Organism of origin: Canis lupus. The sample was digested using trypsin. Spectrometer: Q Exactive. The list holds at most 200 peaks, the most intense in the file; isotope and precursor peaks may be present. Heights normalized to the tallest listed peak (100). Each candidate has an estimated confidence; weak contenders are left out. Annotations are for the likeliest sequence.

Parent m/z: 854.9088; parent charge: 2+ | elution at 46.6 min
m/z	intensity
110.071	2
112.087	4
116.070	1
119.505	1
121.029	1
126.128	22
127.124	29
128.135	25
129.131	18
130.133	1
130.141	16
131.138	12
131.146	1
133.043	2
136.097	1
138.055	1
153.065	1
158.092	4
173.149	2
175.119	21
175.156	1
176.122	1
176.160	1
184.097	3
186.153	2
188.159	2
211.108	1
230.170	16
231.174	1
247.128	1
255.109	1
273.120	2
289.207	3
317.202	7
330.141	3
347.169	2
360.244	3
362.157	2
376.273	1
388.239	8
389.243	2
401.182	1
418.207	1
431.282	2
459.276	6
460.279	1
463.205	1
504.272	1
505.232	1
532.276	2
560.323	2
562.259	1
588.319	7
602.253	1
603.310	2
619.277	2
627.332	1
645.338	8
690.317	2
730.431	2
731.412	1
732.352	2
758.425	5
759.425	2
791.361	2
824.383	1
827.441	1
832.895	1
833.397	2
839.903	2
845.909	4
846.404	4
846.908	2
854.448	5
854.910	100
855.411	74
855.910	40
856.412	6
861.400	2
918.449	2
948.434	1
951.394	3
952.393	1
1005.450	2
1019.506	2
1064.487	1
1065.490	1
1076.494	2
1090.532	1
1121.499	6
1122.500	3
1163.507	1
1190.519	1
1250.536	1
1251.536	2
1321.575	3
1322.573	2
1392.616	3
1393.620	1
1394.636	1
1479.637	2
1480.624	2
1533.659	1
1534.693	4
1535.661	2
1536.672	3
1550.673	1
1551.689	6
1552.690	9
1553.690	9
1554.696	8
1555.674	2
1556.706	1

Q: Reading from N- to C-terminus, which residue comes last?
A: R = arginine.

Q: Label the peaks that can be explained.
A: y1 +R at 175.119 | y3 +GD at 347.169 | y4 +A at 418.207 | y5 +S at 505.232 | y6 +G at 562.259 | y7 +G at 619.277 | y8 +A at 690.317 | y9 +T at 791.361 | y10 +C(+57.02) at 951.394 | y11 +I at 1064.487 | y12 +G at 1121.499 | y13 +E at 1250.536 | y14 +A at 1321.575 | y15 +A at 1392.616 | b1 +(+229.16)-S at 317.202 | b2 +A at 388.239 | b3 +A at 459.276 | b4 +E at 588.319 | b5 +G at 645.338 | b6 +I at 758.425 | b7 +C(+57.02) at 918.449 | b8 +T at 1019.506 | b9 +A at 1090.532 | b15 at 1534.693 | y1-NH3 at 158.092 | y2-NH3 at 273.120 | y3-NH3 at 330.141 | y4-NH3 at 401.182 | y7-NH3 at 602.253 | b5-H2O at 627.332 | a1 at 289.207 | a2 at 360.244 | a3 at 431.282 | a4 at 560.323 | a6 at 730.431 | parent-H2O(2+) at 845.909 | parent(2+) at 854.910 | Imm-R-NH3 at 112.087 | Imm-C(cam) at 133.043 | intact tag at 230.170 | reporter ion at 126.128 | reporter ion at 127.124 | reporter ion at 128.135 | reporter ion at 129.131 | reporter ion at 130.133 | reporter ion at 130.141 | reporter ion at 131.138 | reporter ion at 131.146 | y1 13C at 176.122 | intact tag 13C at 231.174 | b2 13C at 389.243 | b3 13C at 460.279 | b6 13C at 759.425 | parent-H2O(2+) 13C at 846.404 | parent-H2O(2+) 13C2 at 846.908 | parent(2+) 13C at 855.411 | parent(2+) 13C2 at 855.910 | parent(2+) 13C3 at 856.412 | y10 13C at 952.393 | y11 13C at 1065.490 | y12 13C at 1122.500 | y13 13C at 1251.536 | y14 13C at 1322.573 | y15 13C at 1393.620

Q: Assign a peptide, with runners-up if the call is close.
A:
1. (+229.16)-SAAEGIC(+57.02)TAGGSAGDR 0.99

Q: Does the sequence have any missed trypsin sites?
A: No.

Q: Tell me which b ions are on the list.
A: b1, b2, b3, b4, b5, b6, b7, b8, b9 and b15.

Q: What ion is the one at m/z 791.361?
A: Peak at m/z 791.361, assigned y9: the last 9 residues (TAGGSAGDR), charge 1+.

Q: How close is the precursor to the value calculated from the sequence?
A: The expected m/z is 854.9097, making the error -1.1 ppm.